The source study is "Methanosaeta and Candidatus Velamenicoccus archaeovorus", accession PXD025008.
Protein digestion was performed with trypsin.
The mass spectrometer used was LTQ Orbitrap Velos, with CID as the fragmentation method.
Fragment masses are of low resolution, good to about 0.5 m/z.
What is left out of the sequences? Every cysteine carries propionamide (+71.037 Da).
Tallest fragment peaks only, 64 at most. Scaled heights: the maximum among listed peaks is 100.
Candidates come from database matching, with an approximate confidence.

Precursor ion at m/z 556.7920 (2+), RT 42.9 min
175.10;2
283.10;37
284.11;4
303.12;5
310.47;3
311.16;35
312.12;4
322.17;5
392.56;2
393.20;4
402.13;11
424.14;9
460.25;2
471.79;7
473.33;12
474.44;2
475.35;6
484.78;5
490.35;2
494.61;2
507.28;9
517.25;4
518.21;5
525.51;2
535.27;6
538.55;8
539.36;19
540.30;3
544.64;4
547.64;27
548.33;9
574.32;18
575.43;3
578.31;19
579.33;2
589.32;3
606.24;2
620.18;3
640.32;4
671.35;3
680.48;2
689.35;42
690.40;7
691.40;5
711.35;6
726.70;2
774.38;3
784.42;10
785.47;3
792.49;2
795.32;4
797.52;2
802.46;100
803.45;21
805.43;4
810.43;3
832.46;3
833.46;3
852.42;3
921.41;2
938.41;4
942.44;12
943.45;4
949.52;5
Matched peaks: 175.10 -> y1; 283.10 -> a2; 303.12 -> y2; 311.16 -> b2; 402.13 -> y3 or y7++; 424.14 -> b3; 473.33 -> y4; 474.44 -> y4 isotope; 539.36 -> b4; 540.30 -> b4 isotope; 547.64 -> parent-H2O++; 574.32 -> y5; 575.43 -> y5 isotope; 640.32 -> b5; 671.35 -> y6-H2O; 689.35 -> y6; 690.40 -> y6 isotope; 711.35 -> b6; 784.42 -> y7-H2O; 792.49 -> b7-H2O; 802.46 -> y7; 803.45 -> y7 isotope; 810.43 -> b7; 921.41 -> b8-NH3; 938.41 -> b8; 949.52 -> y8
First choice: YFLDTAVQR [99%]
Mods: none
Elemental formula: C51H77N13O15
Calculated monoisotopic mass: 1111.5662 Da
Error: +2.9 ppm
Share of listed intensity explained: 69%
Observed mass: 1111.569 Da
Residues the ladder does not order: none